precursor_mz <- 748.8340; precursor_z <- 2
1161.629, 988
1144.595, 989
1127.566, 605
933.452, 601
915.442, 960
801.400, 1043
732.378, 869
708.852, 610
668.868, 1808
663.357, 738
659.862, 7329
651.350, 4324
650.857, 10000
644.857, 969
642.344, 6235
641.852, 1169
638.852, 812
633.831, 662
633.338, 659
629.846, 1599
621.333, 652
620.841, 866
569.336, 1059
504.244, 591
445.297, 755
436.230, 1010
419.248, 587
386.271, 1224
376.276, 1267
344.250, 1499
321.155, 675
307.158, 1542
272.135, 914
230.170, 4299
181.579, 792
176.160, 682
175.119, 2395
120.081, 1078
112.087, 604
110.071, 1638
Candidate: (tmt)-RNS(ph)S(ph)NIFNR
Confidence: highly likely
Other candidates: none found
Modifications: a TMT 6/10/11-plex tag on the N-terminus, phosphorylation on S3 and phosphorylation on S4 | Calculated mass: 1495.6537 Da | Matched intensity: 21% | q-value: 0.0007 | From protein: Uncharacterized protein (PF3D7_1457900, Q8IKQ1) | Organism: Plasmodium falciparum | Precursor neutral mass: 1495.653 Da
Peak annotations:
- 175.119: y1
- 436.230: y3
- 663.357: y5
- 386.271: b1
- 272.135: y2-NH3
- 732.378: y6-H3PO4
- 569.336: b3-H3PO4
- 112.087: Imm-R-NH3
- 120.081: Imm-F
- 230.170: tag ion

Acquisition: The origin of the sample is Plasmodium falciparum 3D7. Saponin-lysed schizont pellets, urea lysis, LysC/trypsin digestion, TMT10plex labelling and pooling, SMOAC (TiO2 then Fe-NTA) phosphopeptide enrichment, basic reversed-phase fractionation; Orbitrap Eclipse with HCD MS2 or SPS-MS3 acquisition. Enzymatic digestion was performed using trypsin. The mass spectrometer used was Orbitrap Eclipse, with HCD as the fragmentation method.